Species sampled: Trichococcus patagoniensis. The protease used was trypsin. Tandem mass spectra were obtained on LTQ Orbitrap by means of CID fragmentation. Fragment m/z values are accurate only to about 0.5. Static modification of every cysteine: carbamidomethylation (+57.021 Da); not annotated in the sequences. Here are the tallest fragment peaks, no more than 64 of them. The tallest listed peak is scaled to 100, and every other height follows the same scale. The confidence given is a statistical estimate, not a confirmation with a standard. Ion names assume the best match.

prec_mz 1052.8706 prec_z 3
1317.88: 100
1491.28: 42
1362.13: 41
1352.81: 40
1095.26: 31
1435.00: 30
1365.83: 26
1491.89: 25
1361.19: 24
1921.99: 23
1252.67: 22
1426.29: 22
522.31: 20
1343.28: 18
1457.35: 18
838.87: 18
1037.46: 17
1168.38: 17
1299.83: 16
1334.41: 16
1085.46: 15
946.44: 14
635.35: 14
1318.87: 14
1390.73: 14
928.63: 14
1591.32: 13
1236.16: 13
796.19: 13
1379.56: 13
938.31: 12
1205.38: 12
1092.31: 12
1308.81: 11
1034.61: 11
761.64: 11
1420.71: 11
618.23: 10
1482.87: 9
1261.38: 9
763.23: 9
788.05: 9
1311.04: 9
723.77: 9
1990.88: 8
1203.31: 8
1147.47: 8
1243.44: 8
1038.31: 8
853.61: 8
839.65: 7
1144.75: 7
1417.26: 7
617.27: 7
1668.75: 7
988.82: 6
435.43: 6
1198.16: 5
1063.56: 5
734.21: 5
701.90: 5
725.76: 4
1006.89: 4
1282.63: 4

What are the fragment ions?
435.43: y3, 522.31: y4, 635.35: y5, 1063.56: y9, 1379.56: y12, 725.76: y13++, 1365.83: b13, 1168.38: b22++, 1317.88: b25++, 1362.13: b26++, 1435.00: b27++, 1491.28: b28++, 617.27: y5-H2O, 1144.75: y21-H2O++, 1095.26: b21-H2O++, 1203.31: b23-H2O++, 1252.67: b24-H2O++, 1352.81: b26-H2O++, 1426.29: b27-H2O++, 1482.87: b28-H2O++

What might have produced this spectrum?
ALHEVDDANTGLEILDADNSLESVLSFIR
Assignment confidence: 99%

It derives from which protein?
1,4-alpha-glucan branching enzyme GlgB (glgB, A0A2T5IN37), residues 517 to 545.

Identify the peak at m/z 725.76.
The ion observed at m/z 725.76 is y13++. It represents the last 13 residues (ADNSLESVLSFIR), charge 2+.